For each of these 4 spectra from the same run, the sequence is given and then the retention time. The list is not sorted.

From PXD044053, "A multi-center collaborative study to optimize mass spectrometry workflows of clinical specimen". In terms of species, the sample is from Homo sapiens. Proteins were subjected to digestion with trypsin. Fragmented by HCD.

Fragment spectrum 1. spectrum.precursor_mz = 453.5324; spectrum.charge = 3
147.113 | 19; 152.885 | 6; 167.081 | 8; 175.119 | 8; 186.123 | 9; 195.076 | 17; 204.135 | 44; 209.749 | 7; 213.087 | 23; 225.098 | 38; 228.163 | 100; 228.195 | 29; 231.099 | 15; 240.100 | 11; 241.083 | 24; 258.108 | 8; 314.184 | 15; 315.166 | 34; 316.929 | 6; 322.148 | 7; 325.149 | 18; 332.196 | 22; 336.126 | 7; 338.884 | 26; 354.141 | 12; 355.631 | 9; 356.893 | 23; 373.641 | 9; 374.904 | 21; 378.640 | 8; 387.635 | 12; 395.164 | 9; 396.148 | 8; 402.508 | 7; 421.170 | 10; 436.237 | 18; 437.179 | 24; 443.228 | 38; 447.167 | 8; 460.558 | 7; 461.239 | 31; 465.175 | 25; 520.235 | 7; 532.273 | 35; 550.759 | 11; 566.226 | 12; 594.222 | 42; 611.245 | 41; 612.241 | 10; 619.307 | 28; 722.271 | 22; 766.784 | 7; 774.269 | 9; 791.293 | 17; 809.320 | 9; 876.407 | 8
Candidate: EESHEQSAEQGK (0.99)
Identified fragments: 147.113 is y1 | 186.123 is y2-H2O | 204.135 is y2 | 231.099 is a2 | 241.083 is b2-H2O | 314.184 is y3-H2O | 315.166 is y3-NH3 | 332.196 is y3 | 354.141 is internal-ESH | 443.228 is y4-H2O | 461.239 is y4 | 465.175 is b4-H2O | 532.273 is y5 | 550.759 is y10(2+) | 594.222 is b5-H2O | 619.307 is y6 | 722.271 is b6-H2O | 876.407 is y8
Retention time: 19.3 min

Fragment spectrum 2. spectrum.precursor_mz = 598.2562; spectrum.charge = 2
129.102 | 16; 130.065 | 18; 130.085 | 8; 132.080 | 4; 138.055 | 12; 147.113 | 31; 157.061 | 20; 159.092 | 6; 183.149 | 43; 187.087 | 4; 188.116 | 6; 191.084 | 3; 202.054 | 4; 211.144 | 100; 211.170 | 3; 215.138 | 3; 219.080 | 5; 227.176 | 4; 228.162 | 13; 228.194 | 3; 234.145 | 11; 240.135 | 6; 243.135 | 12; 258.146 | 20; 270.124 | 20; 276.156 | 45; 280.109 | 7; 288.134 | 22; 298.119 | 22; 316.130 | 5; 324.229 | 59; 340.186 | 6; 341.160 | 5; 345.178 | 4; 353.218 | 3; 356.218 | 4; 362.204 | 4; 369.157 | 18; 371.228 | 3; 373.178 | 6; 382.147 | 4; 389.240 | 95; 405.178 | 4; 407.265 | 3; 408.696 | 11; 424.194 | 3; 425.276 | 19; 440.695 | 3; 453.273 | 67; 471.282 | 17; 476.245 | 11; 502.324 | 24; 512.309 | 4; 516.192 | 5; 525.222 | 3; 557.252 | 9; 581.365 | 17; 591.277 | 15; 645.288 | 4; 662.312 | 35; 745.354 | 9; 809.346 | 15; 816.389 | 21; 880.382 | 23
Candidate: EWAM[Oxidation]ADNQSK (0.99)
Identified fragments: 129.102 is y1-H2O | 130.085 is y1-NH3 | 147.113 is y1 | 159.092 is immonium W | 234.145 is y2 | 288.134 is a2 | 298.119 is b2-H2O | 316.130 is b2 | 345.178 is y3-NH3 | 362.204 is y3 | 369.157 is b3-H2O | 373.178 is y7-CH4SO(2+) | 405.178 is y7(2+) | 408.696 is y8-CH4SO(2+) | 440.695 is y8(2+) | 476.245 is y4 | 516.192 is b4-H2O | 525.222 is y9-NH3(2+) | 591.277 is y5 | 645.288 is y6-NH3 | 662.312 is y6 | 809.346 is y7 | 816.389 is y8-CH4SO | 880.382 is y8
Retention time: 26.3 min

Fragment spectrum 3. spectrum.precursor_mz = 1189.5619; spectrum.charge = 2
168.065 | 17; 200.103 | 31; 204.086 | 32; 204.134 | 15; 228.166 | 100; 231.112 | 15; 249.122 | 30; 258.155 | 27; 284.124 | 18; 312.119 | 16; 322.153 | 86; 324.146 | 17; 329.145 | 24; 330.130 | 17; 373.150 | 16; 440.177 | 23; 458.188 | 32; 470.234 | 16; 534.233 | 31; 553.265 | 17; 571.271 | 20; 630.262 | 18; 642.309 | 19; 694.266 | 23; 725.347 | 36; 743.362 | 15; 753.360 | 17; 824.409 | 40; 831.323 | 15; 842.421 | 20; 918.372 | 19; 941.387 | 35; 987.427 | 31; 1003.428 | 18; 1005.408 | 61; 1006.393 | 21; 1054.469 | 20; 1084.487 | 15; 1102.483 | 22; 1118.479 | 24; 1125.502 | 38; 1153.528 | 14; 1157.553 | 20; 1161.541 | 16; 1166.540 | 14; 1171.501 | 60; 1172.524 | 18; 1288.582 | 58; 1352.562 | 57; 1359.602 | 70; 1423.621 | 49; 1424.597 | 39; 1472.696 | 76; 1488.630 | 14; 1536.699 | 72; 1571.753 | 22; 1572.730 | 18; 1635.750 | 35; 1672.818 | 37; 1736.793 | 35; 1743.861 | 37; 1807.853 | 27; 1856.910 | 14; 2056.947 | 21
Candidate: EEAQLATVLAYALSSHC[Carbamidomethyl]PDM[Oxidation]R (0.99)
Identified fragments: 200.103 is internal-AQ | 258.155 is y2-CH4SO | 312.119 is b3-H2O | 322.153 is y2 | 329.145 is internal-EAQ | 330.130 is b3 | 440.177 is b4-H2O | 458.188 is b4 | 470.234 is y4-CH4SO | 534.233 is y4 | 553.265 is b5-H2O | 571.271 is b5 | 630.262 is y5-CH4SO | 642.309 is b6 | 694.266 is y5 | 725.347 is b7-H2O | 743.362 is b7 | 824.409 is b8-H2O | 831.323 is y6 | 842.421 is b8 | 918.372 is y7 | 941.387 is y8-CH4SO | 1005.408 is y8 | 1054.469 is y9-CH4SO | 1102.483 is b20(2+) | 1118.479 is y9 | 1157.553 is precursor-CH4SO(2+) | 1171.501 is y10-H2O | 1352.562 is y11 | 1359.602 is y12-CH4SO | 1423.621 is y12 | 1472.696 is y13-CH4SO | 1536.699 is y13 | 1571.753 is y14-CH4SO | 1635.750 is y14 | 1672.818 is y15-CH4SO | 1736.793 is y15 | 1807.853 is y16 | 2056.947 is b19
Retention time: 65.2 min

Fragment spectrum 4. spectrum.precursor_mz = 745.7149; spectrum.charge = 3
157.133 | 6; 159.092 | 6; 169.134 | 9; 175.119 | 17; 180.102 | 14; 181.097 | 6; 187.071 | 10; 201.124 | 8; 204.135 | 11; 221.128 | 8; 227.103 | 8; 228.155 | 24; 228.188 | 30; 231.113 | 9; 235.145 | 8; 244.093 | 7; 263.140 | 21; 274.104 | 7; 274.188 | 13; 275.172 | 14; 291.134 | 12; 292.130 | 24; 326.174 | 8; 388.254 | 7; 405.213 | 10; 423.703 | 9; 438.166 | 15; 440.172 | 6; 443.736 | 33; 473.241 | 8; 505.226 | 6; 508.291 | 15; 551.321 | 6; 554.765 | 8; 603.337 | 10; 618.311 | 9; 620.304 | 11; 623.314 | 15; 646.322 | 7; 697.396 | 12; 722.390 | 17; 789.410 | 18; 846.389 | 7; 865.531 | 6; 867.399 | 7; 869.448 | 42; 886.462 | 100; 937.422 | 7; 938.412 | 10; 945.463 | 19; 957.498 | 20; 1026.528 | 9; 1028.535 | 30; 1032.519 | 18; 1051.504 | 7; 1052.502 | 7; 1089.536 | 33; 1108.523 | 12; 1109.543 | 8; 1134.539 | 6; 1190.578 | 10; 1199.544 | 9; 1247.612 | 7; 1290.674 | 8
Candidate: YQISQPEVYVAAPGESLEVR (0.99)
Identified fragments: 175.119 is y1 | 187.071 is internal-GE | 201.124 is internal-IS | 227.103 is internal-PE | 235.145 is internal-VY-CO | 263.140 is internal-VY | 274.104 is internal-GES | 274.188 is y2 | 292.130 is b2 | 405.213 is b3 | 443.736 is y8(2+) | 603.337 is y5 | 620.304 is b5 | 789.410 is y7 | 846.389 is b7 | 869.448 is y8-NH3 | 886.462 is y8 | 945.463 is b8 | 957.498 is y9 | 1028.535 is y10 | 1108.523 is b9 | 1190.578 is b10-NH3 | 1290.674 is y12
Likely also present: GGEGTGYFVDFSVR, charge 2, m/z 745.85; its peaks: 244.093 is b3 | 623.314 is y5 | 1032.519 is y8 | 1089.536 is y9
Retention time: 58.4 min